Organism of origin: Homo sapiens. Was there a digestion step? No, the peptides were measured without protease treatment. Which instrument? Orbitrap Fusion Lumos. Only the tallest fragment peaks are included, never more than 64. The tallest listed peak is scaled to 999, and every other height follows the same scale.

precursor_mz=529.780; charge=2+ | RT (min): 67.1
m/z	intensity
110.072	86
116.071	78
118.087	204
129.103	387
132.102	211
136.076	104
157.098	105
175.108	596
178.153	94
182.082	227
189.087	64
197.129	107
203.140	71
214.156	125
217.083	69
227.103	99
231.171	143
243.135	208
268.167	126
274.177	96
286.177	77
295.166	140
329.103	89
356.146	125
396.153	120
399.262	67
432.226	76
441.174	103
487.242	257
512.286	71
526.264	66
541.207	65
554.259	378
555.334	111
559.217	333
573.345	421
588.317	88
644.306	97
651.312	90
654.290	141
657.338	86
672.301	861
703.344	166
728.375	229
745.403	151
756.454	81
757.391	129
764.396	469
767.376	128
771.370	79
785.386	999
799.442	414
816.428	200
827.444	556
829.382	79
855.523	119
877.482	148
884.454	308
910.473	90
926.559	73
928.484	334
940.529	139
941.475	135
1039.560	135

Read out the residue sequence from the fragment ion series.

The 2+ precursor at m/z 529.780 corresponds to a neutral mass of 1057.545 Da.

With water plus a proton (19.018) as the starting point, the y ladder from the C-terminus reads:
y1 118.087: +99.069 = V
y2 175.108: +57.021 = G
y3 274.177: +99.069 = V
The gap from the last y ion to the whole peptide (MH+) is 784.38, which corresponds to a gap that this step does not resolve

b series, N-terminal residue first, counted from a proton (1.007):
b 396.153: +395.146 = a gap that this step does not resolve
b 559.217: +163.064 = Y
b 672.301: +113.084 = L/I
b 785.386: +113.085 = L/I
b 884.454: +99.068 = V
b 941.475: +57.021 = G
Final b -> MH+ less water: 99.07 = V

These singly charged ions give only part of the sequence: [395.146]YLLVGV. Any L could be I.

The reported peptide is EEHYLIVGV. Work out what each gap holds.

395.146 Da is EEH, whose residues add up to 395.144.
Total: 1057.544 Da calculated, 1057.545 Da from the precursor.

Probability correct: 99%
Peak assignments:
  110.072 imm. H
  118.087 y1
  136.076 imm. Y
  157.098 y2-H2O
  175.108 y2
  274.177 y3
  396.153 b3
  541.207 b4-H2O
  559.217 b4
  644.306 a5
  654.290 b5-H2O
  672.301 b5
  757.391 a6
  767.376 b6-H2O
  785.386 b6
  884.454 b7
  941.475 b8